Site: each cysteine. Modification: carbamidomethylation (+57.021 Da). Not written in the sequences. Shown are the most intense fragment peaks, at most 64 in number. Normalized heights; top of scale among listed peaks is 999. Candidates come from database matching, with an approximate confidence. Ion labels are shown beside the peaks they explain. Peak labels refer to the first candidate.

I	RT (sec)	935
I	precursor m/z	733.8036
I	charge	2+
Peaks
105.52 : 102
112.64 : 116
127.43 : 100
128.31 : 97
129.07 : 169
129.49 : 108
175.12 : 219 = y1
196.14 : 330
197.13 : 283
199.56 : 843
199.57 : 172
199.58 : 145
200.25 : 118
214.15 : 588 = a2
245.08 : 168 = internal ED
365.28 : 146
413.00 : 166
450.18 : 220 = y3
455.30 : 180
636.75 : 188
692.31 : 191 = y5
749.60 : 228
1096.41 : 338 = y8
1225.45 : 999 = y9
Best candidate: QIEDECNKCDR
Certainty: 0.99
Monoisotopic mass: 1465.5926 Da | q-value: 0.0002 | Taxon: Schistosoma mansoni | Neutral mass: 1465.593 Da | Order not shown by the fragments: Q1-I2, D4-C6, N7-K8, C9-D10

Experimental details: The specimen is from Schistosoma mansoni. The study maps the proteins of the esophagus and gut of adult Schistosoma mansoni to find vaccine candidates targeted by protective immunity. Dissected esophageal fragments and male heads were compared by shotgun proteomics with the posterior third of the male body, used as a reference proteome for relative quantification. Recorded for this sample: material: esophageal fragment; time: adult, 45 days after mouse infection. The enzyme used for digestion was trypsin.